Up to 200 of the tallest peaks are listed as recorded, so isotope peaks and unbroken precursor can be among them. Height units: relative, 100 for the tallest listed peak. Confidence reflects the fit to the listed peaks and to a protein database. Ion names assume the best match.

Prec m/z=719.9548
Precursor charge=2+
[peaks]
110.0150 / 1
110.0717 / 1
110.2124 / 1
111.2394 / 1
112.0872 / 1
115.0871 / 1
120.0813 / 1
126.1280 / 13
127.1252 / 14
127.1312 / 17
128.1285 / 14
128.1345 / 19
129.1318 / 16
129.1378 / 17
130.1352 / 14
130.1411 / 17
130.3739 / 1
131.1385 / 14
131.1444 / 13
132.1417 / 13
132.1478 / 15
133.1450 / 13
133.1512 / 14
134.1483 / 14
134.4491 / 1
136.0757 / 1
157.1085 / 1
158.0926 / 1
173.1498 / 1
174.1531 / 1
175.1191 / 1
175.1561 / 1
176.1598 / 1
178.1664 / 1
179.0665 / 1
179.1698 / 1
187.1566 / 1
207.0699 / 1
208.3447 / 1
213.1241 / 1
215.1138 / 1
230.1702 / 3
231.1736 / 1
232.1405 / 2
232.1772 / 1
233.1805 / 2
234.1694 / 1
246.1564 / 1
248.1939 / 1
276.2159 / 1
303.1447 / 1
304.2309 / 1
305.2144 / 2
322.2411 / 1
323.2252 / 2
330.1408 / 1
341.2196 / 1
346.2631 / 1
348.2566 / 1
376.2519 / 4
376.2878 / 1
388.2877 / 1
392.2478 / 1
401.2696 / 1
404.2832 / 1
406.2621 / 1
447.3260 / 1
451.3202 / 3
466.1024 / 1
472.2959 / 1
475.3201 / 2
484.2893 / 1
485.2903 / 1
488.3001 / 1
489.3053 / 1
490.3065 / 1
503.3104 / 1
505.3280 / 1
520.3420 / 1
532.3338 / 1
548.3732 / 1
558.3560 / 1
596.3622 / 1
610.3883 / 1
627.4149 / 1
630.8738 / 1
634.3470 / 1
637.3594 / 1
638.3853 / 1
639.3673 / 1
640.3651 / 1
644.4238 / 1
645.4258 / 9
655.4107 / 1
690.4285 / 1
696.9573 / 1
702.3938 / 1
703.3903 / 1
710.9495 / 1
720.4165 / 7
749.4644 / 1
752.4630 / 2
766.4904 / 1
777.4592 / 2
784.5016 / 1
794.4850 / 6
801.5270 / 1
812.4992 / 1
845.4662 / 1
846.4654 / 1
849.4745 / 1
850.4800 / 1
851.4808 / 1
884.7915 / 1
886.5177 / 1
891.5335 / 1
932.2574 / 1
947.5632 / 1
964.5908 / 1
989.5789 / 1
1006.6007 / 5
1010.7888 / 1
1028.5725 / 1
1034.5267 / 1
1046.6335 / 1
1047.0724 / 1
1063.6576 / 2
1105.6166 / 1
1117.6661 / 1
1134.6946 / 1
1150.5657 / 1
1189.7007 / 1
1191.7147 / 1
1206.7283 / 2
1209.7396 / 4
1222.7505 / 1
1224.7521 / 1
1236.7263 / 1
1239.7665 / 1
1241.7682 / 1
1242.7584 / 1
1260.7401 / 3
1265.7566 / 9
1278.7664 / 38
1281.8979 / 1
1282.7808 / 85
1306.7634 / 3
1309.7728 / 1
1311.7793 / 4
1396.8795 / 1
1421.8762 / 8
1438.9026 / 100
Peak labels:
- y1, 451.3202
- y2, 548.3732
- y3, 645.4258
- y4, 801.5270
- y4^2, 401.2696
- y5, 964.5908
- y6, 1063.6576
- y6^2, 532.3338
- b1, 376.2519
- b2, 475.3201
- b3, 638.3853
- b4, 794.4850
- b5, 891.5335
- y3-18, 627.4149
- y4-17, 784.5016
- y5-17, 947.5632
- y6-17, 1046.6335
- b4-17, 777.4592
- a1, 348.2566
- a2, 447.3260
- a3, 610.3883
- a4, 766.4904
- precursor-18^2, 710.9495
- precursor, 1438.9026
- imm. R-17, 112.0872
- imm. Y, 136.0757
- whole tag, 305.2144
- reporter, 126.1280
- reporter, 127.1252
- reporter, 127.1312
- reporter, 128.1285
- reporter, 128.1345
- reporter, 129.1318
- reporter, 129.1378
- reporter, 130.1352
- reporter, 130.1411
- reporter, 131.1385
- reporter, 131.1444
- reporter, 132.1417
- reporter, 132.1478
- reporter, 133.1450
- reporter, 133.1512
- reporter, 134.1483
Sequences that fit:
1) (tmtpro)-AVYRPPK(tmtpro), 90%
Formula: C55[13C]14H113N13[15N]4O15 | Share of listed intensity explained: 65% | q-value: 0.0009 | Protein's organism: Python bivittatus | Observed mass: 1437.895 Da

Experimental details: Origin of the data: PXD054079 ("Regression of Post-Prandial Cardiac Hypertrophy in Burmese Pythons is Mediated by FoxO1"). The sample was sourced from Python bivittatus. The sample: material: heart ventricle tissue; mixed: pooled feeding timepoints (TMT multiplex). Digestion protease: trypsin. The data come from Q Exactive HF-X. Multiply charged fragments may be listed at their singly charged m/z, since the data were charge-deconvoluted.